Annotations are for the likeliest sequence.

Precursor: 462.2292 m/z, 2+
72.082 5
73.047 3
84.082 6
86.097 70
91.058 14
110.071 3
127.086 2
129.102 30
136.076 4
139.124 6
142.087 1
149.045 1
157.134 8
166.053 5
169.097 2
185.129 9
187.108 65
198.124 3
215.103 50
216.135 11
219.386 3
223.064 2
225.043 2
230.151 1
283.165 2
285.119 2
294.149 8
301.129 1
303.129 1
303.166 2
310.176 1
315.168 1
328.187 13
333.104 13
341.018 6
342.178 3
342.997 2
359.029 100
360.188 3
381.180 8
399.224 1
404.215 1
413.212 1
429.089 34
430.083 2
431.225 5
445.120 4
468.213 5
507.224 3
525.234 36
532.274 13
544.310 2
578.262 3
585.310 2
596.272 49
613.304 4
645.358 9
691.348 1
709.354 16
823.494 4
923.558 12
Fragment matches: 86.097 [immonium L/I], 187.108 [a2], 215.103 [b2], 596.272 [y6], 525.234 [y5], 709.354 [y7], 328.187 [b3], 532.274 [y6-CH4SO], 216.135 [SK internal], 185.129 [IA internal], 645.358 [y7-CH4SO], 294.149 [y2], 157.134 [IA-CO internal], 381.180 [y3], 84.082 [immonium K-NH3], 72.082 [immonium V], 166.053 [y1], 468.213 [y4], 578.262 [y6-H2O], 198.124 [SK-H2O internal], 507.224 [y5-H2O], 360.188 [GSSK internal], 303.166 [SSK internal], 230.151 [y2-CH4SO], 691.348 [y7-H2O], 399.224 [b4], 404.215 [y4-CH4SO], 303.129 [AGSS internal], 310.176 [b3-H2O]
Candidate: DVIAGSSKM(ox)
Est. probability: 99%
Explained intensity: 60%
Bonds covered: 7 of 8
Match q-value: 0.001
Neutral mass: 922.444 Da
Stretches of unproven order: D1-V2

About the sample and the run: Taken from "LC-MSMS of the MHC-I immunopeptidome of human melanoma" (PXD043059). The sample was prepared from Homo sapiens. Sample details: extract: MHC class I immunoprecipitated peptides. The experiment did not involve protease digestion of the sample. Instrument of acquisition: orbitrap.